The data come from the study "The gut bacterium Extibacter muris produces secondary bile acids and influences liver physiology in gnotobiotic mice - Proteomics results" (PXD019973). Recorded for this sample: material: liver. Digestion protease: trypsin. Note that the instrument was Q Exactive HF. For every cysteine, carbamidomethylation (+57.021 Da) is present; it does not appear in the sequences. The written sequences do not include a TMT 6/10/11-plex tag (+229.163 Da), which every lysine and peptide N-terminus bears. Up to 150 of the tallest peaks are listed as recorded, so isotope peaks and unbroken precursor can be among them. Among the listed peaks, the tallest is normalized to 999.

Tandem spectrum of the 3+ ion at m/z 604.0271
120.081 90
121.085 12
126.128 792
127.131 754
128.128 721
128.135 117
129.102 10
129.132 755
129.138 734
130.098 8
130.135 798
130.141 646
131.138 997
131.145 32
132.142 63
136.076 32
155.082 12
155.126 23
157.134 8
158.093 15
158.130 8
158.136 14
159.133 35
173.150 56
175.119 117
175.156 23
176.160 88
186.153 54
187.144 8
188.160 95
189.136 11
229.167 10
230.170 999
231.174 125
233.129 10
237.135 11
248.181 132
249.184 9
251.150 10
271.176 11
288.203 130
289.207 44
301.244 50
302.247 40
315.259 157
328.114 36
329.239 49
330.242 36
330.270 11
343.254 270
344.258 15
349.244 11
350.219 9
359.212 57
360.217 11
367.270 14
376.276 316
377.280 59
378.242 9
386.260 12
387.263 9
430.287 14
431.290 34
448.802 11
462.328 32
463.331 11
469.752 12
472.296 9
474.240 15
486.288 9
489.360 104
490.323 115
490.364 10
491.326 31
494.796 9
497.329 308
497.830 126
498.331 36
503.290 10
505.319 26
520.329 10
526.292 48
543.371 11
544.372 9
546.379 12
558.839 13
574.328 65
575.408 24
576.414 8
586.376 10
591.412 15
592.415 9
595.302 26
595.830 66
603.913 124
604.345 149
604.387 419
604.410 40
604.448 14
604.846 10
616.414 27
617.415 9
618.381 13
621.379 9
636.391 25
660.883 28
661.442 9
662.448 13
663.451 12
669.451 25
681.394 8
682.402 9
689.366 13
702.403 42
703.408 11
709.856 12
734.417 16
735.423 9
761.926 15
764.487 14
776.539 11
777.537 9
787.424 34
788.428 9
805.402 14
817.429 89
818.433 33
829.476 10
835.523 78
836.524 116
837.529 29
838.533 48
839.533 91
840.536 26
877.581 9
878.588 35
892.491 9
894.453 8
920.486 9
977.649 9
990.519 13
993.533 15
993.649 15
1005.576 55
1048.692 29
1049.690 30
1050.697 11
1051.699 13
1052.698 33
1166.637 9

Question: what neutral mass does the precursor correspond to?
1809.059 Da; that is (m/z − 1.00728) times 3.

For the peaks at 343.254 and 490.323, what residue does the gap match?
With a residue mass of 147.068, phenylalanine (F) matches the gap of 147.069.

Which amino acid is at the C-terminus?
It is lysine (K).

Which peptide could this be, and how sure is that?
* LFPDDPYKK (0.99)

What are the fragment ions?
376.276: y1, 367.270: y2^2, 448.802: y3^2, 993.649: y4, 497.329: y4^2, 660.883: y7^2, 734.417: y8^2, 343.254: b1, 490.323: b2, 702.403: b4, 817.429: b5, 878.588: y3-H2O, 315.259: a1, 462.328: a2, 328.114: PDD internal, 618.381: PYK internal, 120.081: immonium F, 136.076: immonium Y, 230.170: intact tag, 126.128: reporter, 127.131: reporter, 128.128: reporter, 128.135: reporter, 129.132: reporter, 129.138: reporter, 130.135: reporter, 130.141: reporter, 131.138: reporter, 131.145: reporter, 121.085: immonium F iso1, 132.142: reporter iso1, 231.174: intact tag iso1, 344.258: b1 iso1, 377.280: y1 iso1, 463.331: a2 iso1, 491.326: b2 iso1, 497.830: y4^2 iso1, 498.331: y4^2 iso2, 703.408: b4 iso1, 818.433: b5 iso1

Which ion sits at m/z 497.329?
m/z 497.329 represents y4^2, namely the last 4 residues (PYKK), charge 2+.

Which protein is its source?
Glutathione S-transferase omega-1 (Gsto1, O09131), residues 102 to 110.